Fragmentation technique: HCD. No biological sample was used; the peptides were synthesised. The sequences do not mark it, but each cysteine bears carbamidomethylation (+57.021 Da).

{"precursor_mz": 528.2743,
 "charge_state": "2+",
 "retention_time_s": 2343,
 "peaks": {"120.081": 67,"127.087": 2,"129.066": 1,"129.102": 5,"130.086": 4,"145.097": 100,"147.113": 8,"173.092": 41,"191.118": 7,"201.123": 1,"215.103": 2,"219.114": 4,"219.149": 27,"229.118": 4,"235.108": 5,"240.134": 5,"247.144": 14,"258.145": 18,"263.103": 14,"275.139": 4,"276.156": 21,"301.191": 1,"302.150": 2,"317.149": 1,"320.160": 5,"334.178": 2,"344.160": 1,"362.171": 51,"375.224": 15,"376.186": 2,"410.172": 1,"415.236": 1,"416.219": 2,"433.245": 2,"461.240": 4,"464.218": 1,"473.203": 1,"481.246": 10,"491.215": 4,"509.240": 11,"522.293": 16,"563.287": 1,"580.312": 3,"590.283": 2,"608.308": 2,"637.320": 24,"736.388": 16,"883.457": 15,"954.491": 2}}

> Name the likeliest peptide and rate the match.
1) TAFVDFVEK 99%

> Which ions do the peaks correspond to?
120.081  F immonium
129.102  y1-H2O
130.086  y1-NH3
145.097  a2
147.113  y1
173.092  b2
191.118  internal AF-CO
201.123  internal VE-CO
215.103  internal VD
219.114  internal AF
219.149  internal FV-CO
229.118  internal VE
235.108  internal DF-CO
247.144  internal FV
258.145  y2-H2O
263.103  internal DF
276.156  y2
302.150  b3-H2O
320.160  b3
362.171  internal FVD
375.224  y3
376.186  internal FVE
461.240  internal VDFV
491.215  internal DFVE
509.240  internal FVDF
522.293  y4
637.320  y5
736.388  y6
883.457  y7
954.491  y8

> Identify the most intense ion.
m/z 145.097 is identified as a2, representing the first 2 residues (TA), charge 1+, minus CO.

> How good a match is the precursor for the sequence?
The theoretical value, m/z 528.2740, yields a relative error of +0.5 ppm.

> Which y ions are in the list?
y1, y2, y3, y4, y5, y6, y7 and y8.